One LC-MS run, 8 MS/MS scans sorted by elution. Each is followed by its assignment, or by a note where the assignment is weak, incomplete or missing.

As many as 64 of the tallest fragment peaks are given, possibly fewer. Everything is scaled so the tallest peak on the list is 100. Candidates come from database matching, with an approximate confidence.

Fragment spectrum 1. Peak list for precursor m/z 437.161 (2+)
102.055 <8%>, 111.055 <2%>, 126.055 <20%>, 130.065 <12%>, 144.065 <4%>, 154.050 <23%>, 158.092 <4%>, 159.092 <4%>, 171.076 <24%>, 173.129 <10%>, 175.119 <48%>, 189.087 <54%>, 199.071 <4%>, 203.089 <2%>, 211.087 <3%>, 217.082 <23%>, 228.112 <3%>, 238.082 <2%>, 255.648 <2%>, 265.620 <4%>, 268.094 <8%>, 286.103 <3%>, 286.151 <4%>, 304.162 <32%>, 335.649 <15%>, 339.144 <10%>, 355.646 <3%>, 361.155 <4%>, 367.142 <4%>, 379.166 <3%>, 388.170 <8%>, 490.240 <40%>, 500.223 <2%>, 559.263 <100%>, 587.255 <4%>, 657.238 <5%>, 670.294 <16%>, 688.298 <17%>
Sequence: SES(+79.97)SNNR
Probability correct: 65%
Precursor neutral mass: 872.307 Da
Peaks accounted for:
m/z 102.055: Imm-E
m/z 158.092: y1-NH3
m/z 175.119: y1
m/z 189.087: a2
m/z 199.071: b2-H2O
m/z 217.082: b2
m/z 286.103: b3-H3PO4
m/z 388.170: precursor-H3PO4(2+)
m/z 490.240: y4
m/z 559.263: y5-H3PO4
m/z 657.238: y5
m/z 688.298: y6-H3PO4

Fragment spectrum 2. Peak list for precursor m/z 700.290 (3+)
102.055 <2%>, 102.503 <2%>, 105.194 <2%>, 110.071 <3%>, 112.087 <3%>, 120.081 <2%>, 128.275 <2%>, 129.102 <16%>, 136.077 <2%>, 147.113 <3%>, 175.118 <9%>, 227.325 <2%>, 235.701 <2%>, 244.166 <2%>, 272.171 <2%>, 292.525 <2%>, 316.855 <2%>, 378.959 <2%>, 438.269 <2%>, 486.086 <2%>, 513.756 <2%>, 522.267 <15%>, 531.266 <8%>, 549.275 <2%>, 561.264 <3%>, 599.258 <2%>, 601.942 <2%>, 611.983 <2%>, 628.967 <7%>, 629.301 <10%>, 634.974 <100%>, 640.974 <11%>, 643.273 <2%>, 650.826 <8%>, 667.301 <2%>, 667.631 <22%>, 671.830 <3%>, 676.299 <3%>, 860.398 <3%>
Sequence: unidentified
Precursor neutral mass: 2097.848 Da

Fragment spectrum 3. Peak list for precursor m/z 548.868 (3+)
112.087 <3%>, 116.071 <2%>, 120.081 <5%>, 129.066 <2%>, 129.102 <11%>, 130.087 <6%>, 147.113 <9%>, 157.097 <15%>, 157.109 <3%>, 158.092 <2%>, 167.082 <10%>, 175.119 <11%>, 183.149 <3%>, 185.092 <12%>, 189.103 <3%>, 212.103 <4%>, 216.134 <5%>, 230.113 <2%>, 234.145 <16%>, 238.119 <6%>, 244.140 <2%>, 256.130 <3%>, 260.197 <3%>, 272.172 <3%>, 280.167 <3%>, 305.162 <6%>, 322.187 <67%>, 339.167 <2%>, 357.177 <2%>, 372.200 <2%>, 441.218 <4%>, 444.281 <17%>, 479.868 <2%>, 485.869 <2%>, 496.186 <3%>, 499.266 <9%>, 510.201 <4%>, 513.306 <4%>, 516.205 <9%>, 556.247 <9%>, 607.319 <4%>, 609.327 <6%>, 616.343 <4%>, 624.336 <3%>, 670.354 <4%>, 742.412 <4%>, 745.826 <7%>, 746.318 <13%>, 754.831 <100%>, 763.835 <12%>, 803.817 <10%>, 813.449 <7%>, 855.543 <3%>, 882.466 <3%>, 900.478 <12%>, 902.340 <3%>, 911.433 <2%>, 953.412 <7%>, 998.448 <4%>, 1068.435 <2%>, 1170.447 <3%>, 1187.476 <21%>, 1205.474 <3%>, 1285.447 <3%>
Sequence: not identified
Precursor neutral mass: 1643.582 Da

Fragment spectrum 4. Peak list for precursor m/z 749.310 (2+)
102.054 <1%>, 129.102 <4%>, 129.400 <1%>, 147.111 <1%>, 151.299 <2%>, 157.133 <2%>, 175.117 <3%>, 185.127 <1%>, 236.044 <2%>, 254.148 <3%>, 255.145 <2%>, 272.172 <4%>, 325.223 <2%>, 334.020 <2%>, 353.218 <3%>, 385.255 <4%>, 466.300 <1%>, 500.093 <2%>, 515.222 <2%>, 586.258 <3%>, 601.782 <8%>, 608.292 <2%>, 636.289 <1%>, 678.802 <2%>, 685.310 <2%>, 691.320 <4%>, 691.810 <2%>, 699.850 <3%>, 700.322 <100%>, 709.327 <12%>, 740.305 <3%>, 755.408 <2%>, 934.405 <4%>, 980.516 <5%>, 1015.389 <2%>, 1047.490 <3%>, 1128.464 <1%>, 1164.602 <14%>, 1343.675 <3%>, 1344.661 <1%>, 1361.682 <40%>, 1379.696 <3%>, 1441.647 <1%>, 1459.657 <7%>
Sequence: DPLT(+79.97)HTS(+79.97)NSLPR
Probability correct: 10%
Alternative assignments: DPLT(+79.97)HTSNS(+79.97)LPR, 10%; DPLT(+79.97)HT(+79.97)SNSLPR, 5%
Precursor neutral mass: 1496.605 Da
Peaks accounted for (best match):
m/z 175.117: y1
m/z 255.145: y2-NH3
m/z 272.172: y2
m/z 385.255: y3
m/z 691.810: y11(2+)
m/z 700.322: precursor-H3PO4(2+)
m/z 740.305: precursor-H2O(2+)
m/z 1015.389: b9-H3PO4
m/z 1128.464: b10-H3PO4

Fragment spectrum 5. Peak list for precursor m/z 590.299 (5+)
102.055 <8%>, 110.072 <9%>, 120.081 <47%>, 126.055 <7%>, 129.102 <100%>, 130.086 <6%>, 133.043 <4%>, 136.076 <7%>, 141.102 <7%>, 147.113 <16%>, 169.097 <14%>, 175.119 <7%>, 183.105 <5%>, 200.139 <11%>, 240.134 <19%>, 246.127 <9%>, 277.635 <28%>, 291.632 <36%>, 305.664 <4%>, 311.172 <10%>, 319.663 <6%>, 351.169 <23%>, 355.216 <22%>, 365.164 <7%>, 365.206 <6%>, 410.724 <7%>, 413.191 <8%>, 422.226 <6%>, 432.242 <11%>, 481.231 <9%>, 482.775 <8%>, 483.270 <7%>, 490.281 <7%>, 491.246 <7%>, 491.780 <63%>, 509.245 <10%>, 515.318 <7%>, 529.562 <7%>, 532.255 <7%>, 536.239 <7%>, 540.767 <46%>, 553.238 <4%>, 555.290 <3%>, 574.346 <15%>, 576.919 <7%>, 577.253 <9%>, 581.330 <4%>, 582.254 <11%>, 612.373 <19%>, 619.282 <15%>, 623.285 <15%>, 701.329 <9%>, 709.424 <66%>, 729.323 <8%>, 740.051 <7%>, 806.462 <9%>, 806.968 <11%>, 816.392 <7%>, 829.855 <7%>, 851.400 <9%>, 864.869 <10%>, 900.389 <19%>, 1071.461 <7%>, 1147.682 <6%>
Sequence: not identified
Precursor neutral mass: 2946.459 Da

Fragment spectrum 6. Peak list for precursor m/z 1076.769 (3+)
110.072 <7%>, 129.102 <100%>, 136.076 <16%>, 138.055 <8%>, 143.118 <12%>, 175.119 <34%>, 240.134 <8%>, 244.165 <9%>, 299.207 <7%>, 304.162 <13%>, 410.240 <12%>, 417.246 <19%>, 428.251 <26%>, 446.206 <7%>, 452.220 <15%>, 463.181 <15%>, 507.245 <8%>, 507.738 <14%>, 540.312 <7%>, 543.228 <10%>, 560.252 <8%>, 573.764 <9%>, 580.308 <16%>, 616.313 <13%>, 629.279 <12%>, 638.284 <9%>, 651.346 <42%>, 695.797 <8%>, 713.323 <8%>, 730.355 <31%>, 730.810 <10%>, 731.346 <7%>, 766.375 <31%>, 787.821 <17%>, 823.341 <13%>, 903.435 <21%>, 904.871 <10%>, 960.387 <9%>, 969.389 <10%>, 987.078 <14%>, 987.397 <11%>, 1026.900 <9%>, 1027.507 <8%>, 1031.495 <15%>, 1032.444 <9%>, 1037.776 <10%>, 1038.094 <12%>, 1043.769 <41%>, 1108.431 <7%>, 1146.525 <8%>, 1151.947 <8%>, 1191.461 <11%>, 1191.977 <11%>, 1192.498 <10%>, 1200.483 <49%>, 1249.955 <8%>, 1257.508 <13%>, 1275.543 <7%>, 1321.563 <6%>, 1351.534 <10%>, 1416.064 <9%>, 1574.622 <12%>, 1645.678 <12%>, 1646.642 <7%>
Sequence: unidentified
Precursor neutral mass: 3227.285 Da

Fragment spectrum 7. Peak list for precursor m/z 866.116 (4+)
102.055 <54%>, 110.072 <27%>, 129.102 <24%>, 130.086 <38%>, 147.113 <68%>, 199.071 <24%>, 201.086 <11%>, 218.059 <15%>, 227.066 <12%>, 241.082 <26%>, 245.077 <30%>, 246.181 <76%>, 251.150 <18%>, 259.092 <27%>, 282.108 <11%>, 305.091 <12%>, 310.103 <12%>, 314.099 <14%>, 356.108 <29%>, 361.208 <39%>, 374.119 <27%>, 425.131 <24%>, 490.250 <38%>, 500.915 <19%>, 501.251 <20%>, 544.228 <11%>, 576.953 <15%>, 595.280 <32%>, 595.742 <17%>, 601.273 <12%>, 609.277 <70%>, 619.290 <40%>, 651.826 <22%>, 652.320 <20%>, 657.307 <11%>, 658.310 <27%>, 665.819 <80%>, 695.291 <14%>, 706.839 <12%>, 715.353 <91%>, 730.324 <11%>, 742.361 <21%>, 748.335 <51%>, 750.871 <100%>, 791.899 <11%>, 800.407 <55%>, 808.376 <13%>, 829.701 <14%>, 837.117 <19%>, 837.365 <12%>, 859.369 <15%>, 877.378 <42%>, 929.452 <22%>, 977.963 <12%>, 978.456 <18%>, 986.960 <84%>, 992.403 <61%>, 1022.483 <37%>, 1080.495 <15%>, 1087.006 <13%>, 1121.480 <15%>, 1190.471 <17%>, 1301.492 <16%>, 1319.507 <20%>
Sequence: no confident match
Precursor neutral mass: 3460.435 Da

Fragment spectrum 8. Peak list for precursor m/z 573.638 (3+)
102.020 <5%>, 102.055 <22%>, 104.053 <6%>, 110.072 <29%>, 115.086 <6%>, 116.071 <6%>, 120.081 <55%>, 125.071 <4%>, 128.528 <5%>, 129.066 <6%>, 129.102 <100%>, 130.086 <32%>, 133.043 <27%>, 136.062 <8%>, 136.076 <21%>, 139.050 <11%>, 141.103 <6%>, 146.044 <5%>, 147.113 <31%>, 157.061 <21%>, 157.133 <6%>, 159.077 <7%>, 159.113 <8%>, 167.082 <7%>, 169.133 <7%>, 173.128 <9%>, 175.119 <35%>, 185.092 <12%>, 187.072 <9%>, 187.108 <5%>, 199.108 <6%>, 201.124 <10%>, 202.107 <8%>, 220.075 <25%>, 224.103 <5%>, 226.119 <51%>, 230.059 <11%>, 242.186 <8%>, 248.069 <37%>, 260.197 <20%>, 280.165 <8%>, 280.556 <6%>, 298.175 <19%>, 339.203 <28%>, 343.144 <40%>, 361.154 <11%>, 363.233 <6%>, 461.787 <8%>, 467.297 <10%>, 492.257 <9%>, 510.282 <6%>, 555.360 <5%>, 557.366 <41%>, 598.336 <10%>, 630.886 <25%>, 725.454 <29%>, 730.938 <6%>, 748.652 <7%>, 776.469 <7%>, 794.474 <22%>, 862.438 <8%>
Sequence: C(+57.02)SLPQLKS(+79.97)PAPSILK
Probability correct: 99%
Backbone bonds with an ion: 6 of 14
Precursor neutral mass: 1717.892 Da
Peaks accounted for:
m/z 129.102: y1-H2O
m/z 130.086: y1-NH3
m/z 133.043: a1
m/z 147.113: y1
m/z 220.075: a2
m/z 230.059: b2-H2O
m/z 242.186: y2-H2O
m/z 248.069: b2
m/z 260.197: y2
m/z 280.165: internal-SLP-H2O
m/z 298.175: internal-SLP
m/z 339.203: internal-LPQ
m/z 343.144: b3-H2O
m/z 361.154: b3
m/z 363.233: y7(2+)
m/z 461.787: y9-H3PO4(2+)
m/z 467.297: internal-PQLK
m/z 557.366: y5
m/z 630.886: y12-H3PO4(2+)
m/z 725.454: y7
m/z 794.474: y8-H3PO4

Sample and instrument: The sample originates from Homo sapiens. Conditions of this sample: health: multiple myeloma; strain: MM.1S; extract: phosphopeptide enrichment (Fe3+-IMAC). Protease used: trypsin. Data were collected with HCD fragmentation on Q Exactive Plus.